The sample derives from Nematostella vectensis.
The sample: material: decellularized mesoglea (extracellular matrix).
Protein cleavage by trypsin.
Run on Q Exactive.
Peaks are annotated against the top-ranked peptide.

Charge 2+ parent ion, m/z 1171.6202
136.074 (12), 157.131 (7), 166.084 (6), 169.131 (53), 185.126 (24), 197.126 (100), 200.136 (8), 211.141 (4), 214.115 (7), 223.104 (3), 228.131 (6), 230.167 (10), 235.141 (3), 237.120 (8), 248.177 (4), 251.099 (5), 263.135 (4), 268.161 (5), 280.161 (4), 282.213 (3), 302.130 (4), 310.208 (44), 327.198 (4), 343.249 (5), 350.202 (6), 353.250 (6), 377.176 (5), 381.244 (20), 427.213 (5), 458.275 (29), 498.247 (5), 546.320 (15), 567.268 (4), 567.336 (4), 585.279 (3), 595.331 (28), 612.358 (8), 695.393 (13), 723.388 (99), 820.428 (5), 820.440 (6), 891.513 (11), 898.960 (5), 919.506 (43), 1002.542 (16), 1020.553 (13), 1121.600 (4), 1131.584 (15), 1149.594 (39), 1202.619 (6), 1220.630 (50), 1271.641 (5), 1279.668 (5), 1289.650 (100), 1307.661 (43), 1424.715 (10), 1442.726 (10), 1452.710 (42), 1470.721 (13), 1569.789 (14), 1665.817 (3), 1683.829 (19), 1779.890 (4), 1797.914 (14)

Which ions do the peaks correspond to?
136.074: imm. Y, 157.131: int IA-CO, 166.084: y1, 169.131: int PV-CO, 185.126: int IA, 197.126: int PV, 200.136: int NI-CO, 211.141: int IP, 214.115: int VN, 223.104: int SY-CO, 228.131: int NI, 230.167: whole tag, 235.141: int YV-CO, 237.120: y2, 251.099: int SY, 263.135: int YV, 302.130: int TEA, 310.208: int IPV, 327.198: int VNI, 343.249: b1, 350.202: y3, 377.176: int YVN, 381.244: int PVIA, 427.213: int PVTE, 458.275: b2, 498.247: int PVTEA, 546.320: y5, 567.336: a3, 585.279: int PVTEAS, 595.331: b3, 695.393: a4, 723.388: b4, 820.440: b5, 891.513: a6, 898.960: b14(2+), 919.506: b6, 1002.542: b7-H2O, 1020.553: b7, 1121.600: a8, 1131.584: b8-H2O, 1149.594: b8, 1202.619: b9-H2O, 1220.630: b9, 1279.668: a10, 1289.650: b10-H2O, 1307.661: b10, 1442.726: a11, 1452.710: b11-H2O, 1470.721: b11, 1569.789: b12, 1665.817: b13-H2O, 1683.829: b13, 1779.890: b14-NH3

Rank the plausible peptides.
1) [+229.1629]-IDHQPVTEASYVNIPVIAF [0.90]